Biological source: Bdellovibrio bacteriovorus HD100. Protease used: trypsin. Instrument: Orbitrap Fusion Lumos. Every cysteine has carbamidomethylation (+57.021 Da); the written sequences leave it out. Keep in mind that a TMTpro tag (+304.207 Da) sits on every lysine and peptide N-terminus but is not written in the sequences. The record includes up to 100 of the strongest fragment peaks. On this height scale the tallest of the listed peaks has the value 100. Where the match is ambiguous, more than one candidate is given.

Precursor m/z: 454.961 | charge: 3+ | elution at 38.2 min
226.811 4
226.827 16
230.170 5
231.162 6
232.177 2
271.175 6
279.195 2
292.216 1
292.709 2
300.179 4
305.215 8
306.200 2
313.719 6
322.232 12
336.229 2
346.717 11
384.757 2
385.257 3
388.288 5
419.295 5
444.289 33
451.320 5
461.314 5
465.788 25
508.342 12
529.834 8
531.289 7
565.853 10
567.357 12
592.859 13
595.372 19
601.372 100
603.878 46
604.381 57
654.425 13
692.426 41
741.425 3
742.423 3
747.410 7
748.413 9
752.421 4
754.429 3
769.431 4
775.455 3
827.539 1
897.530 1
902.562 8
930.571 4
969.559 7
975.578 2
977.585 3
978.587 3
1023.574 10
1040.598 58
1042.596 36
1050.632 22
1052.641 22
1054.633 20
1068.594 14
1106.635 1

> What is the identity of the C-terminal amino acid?
Lysine, written K.

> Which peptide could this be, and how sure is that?
RPIPSGK (prob. 99%)

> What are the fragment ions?
451.320 y1, 508.342 y2, 595.372 y3, 692.426 y4, 346.717 y4 2+, 902.562 y6, 461.314 b1, 231.162 b1 2+, 336.229 b3 2+, 384.757 b4 2+, 271.175 b2-NH3 2+, 654.425 b3-NH3, 305.215 whole tag

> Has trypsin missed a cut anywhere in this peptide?
No missed sites.

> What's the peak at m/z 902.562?
The ion at m/z 902.562 is y6, corresponding to the last 6 residues (PIPSGK), charge 1+.